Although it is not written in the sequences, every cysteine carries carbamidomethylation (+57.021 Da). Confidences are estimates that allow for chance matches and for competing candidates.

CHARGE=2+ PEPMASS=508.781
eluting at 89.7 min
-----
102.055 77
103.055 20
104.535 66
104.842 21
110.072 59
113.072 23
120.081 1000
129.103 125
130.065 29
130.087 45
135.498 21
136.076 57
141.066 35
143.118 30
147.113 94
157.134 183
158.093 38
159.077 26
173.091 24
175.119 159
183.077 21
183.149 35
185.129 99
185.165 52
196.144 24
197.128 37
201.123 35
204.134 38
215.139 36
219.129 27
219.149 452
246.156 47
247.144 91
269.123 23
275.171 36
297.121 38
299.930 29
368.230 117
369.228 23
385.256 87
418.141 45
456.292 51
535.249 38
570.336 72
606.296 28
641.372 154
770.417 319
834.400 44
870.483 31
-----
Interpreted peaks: 175.119 (y1+); 385.256 (y3+); 456.292 (y4+); 570.336 (y5+); 641.372 (y6+); 770.417 (y7+); 247.144 (b2+); 158.093 (y1-NH3+); 368.230 (y3-NH3+); 219.149 (a2+); 102.055 (imm. E); 120.081 (imm. F)
Interpretation: FVEANAPLR, probability 0.99
PTMs: none; Theoretical neutral mass: 1015.5451 Da; Explained intensity: 61%; Bonds covered: 6 of 8; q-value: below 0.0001; Species: Bordetella bronchiseptica; Observed mass: 1015.547 Da

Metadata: Sample source (organism): Bordetella bronchiseptica. Sample details: material: cells; medium: Stainer-Scholte medium. Cleavage enzyme: trypsin. Recorded on Q Exactive.